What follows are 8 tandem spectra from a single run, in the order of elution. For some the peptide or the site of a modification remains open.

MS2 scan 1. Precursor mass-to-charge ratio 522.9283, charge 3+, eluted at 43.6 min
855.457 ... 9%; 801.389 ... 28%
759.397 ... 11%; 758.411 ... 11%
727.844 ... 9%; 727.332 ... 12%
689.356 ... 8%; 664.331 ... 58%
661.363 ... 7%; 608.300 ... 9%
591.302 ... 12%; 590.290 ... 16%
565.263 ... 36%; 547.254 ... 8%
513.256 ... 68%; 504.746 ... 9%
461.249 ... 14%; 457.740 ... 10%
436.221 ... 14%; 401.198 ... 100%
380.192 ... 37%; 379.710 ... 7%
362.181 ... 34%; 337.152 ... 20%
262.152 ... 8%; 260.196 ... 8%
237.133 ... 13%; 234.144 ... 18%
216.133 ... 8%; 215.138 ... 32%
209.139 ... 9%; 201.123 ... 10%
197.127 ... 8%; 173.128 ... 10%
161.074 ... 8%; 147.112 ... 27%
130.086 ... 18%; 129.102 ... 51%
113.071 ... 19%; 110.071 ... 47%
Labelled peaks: {"y1-H2O": 129.102, "y1": 147.112, "y1-NH3": 130.086, "y13++": 727.332, "a2": 173.128, "b2": 201.123}
Candidate peptides:
#1 ISQGDDKYVIDADK, probability 0.60

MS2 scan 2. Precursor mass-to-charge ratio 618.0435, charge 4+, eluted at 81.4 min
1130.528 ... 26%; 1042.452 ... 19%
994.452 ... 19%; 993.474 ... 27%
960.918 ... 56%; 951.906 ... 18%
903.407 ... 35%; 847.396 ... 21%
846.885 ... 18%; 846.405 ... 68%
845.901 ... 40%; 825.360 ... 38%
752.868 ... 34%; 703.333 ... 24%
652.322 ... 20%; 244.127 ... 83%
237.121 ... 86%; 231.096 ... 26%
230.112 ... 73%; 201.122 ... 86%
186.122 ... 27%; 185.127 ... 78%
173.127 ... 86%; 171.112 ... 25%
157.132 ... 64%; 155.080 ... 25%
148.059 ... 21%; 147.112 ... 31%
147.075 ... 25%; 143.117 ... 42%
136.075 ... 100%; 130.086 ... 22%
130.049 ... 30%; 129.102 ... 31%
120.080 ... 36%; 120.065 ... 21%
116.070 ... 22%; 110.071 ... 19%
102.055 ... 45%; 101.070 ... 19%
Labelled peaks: {"imm Y": 136.075, "internal VT": 201.122, "internal VT-CO": 173.127, "b2": 185.127, "y7": 846.405, "a2": 157.132, "y16++": 960.918, "imm E": 102.055, "internal AV-CO": 143.117, "y14++": 845.901, "imm F": 120.080, "y15++": 903.407, "y12++": 752.868, "y1-H2O": 129.102, "y1": 147.112, "y8": 993.474, "internal TE": 231.096, "y9": 1130.528, "internal AV": 171.112, "y11++": 703.333, "y1-NH3": 130.086, "y5": 652.322, "imm H": 110.071, "y17++": 1042.452, "imm Q": 101.070, "y16-H2O++": 951.906}
Candidate peptides:
#1 IAVTYDN[Deamidated]GEVFQHFGHTEQFK isolated at M+1, probability 0.90

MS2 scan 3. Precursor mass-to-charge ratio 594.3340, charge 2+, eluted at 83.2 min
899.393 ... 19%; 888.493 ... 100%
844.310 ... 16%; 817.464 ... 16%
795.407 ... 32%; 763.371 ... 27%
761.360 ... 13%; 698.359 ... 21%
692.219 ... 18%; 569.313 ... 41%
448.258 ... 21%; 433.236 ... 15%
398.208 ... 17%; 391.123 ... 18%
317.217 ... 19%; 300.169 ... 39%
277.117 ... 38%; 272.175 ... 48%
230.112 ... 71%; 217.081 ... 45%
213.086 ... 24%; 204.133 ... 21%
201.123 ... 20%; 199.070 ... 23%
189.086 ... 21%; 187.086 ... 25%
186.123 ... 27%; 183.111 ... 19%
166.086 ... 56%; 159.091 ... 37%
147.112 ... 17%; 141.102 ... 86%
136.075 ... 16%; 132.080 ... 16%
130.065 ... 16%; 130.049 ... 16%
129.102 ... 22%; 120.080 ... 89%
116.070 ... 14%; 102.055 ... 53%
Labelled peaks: {"y8": 888.493, "a2": 272.175, "b2": 300.169, "imm W": 159.091, "y2-H2O": 186.123, "y1-H2O": 129.102, "y4": 448.258, "y2": 204.133, "y3": 317.217, "y1": 147.112, "y7": 817.464}
Candidate peptides:
#1 LWAQQIMLGK, probability 0.99

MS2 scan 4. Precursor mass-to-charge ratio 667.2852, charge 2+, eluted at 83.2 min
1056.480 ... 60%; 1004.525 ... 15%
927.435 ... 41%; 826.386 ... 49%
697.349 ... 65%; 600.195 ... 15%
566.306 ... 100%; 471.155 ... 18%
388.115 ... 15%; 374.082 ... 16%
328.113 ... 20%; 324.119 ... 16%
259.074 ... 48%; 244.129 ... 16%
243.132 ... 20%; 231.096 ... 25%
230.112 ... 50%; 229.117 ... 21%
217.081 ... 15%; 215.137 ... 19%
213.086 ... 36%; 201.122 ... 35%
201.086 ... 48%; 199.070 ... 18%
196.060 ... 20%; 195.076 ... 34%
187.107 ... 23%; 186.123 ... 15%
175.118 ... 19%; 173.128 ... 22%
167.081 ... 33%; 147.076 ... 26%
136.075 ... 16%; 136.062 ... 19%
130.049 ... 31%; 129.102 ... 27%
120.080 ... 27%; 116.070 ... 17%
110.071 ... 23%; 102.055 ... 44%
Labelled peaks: {"y4": 566.306, "y5": 697.349, "y8": 1056.480, "y6": 826.386, "b2-H2O": 259.074, "a1": 102.055, "y7": 927.435, "b2-CH4SO": 213.086, "imm F": 120.080, "y1": 175.118, "b3-H2O": 388.115}
Candidate peptides:
#1 EM[Oxidation]ETEMPFFR isolated at M+1, probability 0.99

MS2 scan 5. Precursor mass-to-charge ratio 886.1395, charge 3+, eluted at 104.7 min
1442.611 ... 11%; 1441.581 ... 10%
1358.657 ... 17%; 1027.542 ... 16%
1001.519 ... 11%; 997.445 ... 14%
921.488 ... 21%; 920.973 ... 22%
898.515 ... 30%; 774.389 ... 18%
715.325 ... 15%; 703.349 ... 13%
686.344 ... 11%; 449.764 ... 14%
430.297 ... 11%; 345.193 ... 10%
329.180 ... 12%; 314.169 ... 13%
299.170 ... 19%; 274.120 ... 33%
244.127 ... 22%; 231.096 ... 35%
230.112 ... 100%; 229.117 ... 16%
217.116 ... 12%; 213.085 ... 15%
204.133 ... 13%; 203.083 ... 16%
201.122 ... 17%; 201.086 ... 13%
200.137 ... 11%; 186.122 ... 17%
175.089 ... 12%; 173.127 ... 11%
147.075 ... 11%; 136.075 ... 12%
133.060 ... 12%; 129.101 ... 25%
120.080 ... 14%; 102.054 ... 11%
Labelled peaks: {"b3": 274.120, "y8": 898.515, "y1-H2O": 129.101, "y16++": 920.973, "y2-H2O": 186.122, "b2": 203.083, "internal PPIYED": 715.325, "y8++": 449.764, "y2": 204.133, "internal ELA": 314.169, "a2": 175.089, "imm Y": 136.075, "imm E": 102.054, "y4": 430.297, "b7": 686.344}
Candidate peptides:
#1 MAAVELAKPPIYEDVEPEEIIIGK isolated at M+2, probability 0.90

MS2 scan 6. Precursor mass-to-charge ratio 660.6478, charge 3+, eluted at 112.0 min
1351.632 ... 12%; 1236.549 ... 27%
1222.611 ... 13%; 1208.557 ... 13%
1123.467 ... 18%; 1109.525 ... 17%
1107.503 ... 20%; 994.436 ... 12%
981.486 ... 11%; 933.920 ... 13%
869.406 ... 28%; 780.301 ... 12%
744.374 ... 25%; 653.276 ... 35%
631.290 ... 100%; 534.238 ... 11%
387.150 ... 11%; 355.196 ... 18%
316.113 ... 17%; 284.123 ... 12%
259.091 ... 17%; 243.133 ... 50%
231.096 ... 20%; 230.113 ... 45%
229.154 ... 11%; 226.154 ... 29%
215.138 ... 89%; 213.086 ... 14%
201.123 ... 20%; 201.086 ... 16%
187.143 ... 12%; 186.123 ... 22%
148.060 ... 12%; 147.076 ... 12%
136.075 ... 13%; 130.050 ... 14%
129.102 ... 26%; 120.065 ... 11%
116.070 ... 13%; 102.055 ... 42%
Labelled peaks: {"y5": 631.290, "a2": 215.138, "b2": 243.133, "imm E": 102.055, "internal PK": 226.154, "y15++": 869.406, "b11": 1236.549, "y6": 744.374, "b10": 1123.467, "internal PKE": 355.196, "y2-H2O": 259.091, "y9": 1109.525, "internal EDA": 316.113, "internal AE": 201.086, "y1-H2O": 130.050, "y16++": 933.920, "a11": 1208.557, "y10": 1222.611, "y11": 1351.632, "y1": 148.060, "y4": 534.238, "internal DAEA": 387.150}
Candidate peptides:
#1 LEDAEAELETLLPKEEE with a sodium ion in place of a proton (+21.982 Da); the site is not settled, probability 0.90

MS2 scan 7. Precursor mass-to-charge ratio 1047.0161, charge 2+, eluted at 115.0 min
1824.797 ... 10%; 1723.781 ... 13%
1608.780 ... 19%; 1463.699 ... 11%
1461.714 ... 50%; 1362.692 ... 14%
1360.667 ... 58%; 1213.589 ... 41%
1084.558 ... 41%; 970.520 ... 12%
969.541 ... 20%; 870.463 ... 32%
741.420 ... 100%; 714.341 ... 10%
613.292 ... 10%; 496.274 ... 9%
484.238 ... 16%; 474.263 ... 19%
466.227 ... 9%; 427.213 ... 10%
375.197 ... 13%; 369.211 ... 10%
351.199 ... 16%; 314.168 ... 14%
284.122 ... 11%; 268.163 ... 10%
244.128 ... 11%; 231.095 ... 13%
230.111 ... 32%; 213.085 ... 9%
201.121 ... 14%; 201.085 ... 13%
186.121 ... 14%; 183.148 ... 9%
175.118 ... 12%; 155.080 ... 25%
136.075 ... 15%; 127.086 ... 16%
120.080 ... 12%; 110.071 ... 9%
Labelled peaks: {"y7": 741.420, "y12": 1360.667, "y13": 1461.714, "y11": 1213.589, "y10": 1084.558, "y8": 870.463, "b2": 155.080, "y14": 1608.780, "y4": 474.263, "b4-H2O": 351.199, "a2": 127.086, "b5": 484.238, "internal AE": 201.085, "y3": 375.197, "y1": 175.118, "imm F": 120.080, "internal EPG": 284.122, "internal PLTD": 427.213, "b6-H2O": 613.292, "b7-H2O": 714.341, "b4": 369.211, "b3": 268.163, "b5-H2O": 466.227}
Candidate peptides:
#1 GPLTDFTFEDVEPGIVAER isolated at M+1, probability 0.99

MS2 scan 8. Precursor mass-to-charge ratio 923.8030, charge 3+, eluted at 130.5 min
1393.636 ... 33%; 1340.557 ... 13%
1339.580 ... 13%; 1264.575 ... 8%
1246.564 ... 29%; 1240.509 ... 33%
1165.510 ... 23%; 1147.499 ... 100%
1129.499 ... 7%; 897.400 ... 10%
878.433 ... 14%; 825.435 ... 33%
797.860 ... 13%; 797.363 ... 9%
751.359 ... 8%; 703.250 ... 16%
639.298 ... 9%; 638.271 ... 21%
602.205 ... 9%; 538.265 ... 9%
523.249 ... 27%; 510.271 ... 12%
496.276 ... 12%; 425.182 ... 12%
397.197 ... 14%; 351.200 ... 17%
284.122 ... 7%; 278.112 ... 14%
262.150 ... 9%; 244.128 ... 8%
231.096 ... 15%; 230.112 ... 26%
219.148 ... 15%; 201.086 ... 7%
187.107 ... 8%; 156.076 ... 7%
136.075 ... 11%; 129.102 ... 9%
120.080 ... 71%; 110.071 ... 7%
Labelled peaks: {"y15++ isotope": 797.860, "imm Y": 136.075, "y15++": 797.363, "y1-H2O": 129.102}
Candidate peptides:
#1 VNGSVYLLVIDPEDSDDEGAAAYILK isolated at M+3, probability 0.45
#2 VN[Deamidated]GSVYLLVIDPEDSDDEGAAAYILK isolated at M+2, probability 0.05
The 1 Da shift has two readings: isotope or deamidation.

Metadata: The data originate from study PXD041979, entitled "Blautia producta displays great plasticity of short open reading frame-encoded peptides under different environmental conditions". This one is from Blautia producta ATCC 27340 = DSM 2950. Sample details: strain: DSM 2950; genome: CP039126; material: cells; time: exponential phase; medium: YCFA; extract: low-molecular-weight fraction, basic depletion (ACN/TEAB). Proteolytic enzyme: trypsin. Fragmentation technique: HCD.